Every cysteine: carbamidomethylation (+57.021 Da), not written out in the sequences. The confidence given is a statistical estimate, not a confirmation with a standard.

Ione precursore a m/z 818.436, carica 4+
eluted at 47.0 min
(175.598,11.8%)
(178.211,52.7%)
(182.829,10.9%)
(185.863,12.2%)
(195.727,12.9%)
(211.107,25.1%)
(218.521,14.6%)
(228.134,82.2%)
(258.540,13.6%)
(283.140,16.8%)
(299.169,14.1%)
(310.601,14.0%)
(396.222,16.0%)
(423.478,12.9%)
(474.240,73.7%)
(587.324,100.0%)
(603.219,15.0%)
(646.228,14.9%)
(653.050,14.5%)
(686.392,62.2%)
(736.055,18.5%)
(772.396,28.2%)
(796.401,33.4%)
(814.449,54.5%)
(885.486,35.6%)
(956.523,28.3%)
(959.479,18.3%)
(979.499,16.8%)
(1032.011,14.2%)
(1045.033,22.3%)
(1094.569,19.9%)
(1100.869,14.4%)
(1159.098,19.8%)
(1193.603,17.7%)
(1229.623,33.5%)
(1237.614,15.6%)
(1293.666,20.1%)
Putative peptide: VQIQQAIEDAQRQHQALTQQAAQVIGNQR
Estimated confidence: very likely, 90%
Modified residues: none; Chemical formula: C136H228N48O46; Theoretical neutral mass: 3269.6977 Da; Matched intensity: 54%; Cleavages seen: 7 of 28; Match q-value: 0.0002; Source protein: 35 kDa protein (MSMEG_2695, A0QVU2); Observed mass: 3269.715 Da; Order not shown by the fragments: V1-Q2, I3-Q20, G26-R29
What each peak is:
  474.240 y4
  587.324 y5
  686.392 y6
  814.449 y7
  885.486 y8
  956.523 y9
  228.134 b2
  772.396 b20+++
  1193.603 b21++
  1293.666 y23-NH3++
  211.107 b2-NH3
  299.169 int AQV

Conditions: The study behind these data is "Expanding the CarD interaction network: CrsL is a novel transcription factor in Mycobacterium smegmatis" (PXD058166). The sample is from Mycolicibacterium smegmatis. The sample: material: cells; genotype: wild type (untagged); time: stationary phase (24 h); medium: Middlebrook 7H9 with 0.2% glycerol and 0.05% Tween 80; extract: anti-FLAG immunoprecipitation eluate. For digestion, trypsin was used. Acquisition details: instrument Orbitrap Fusion Lumos, fragmentation HCD.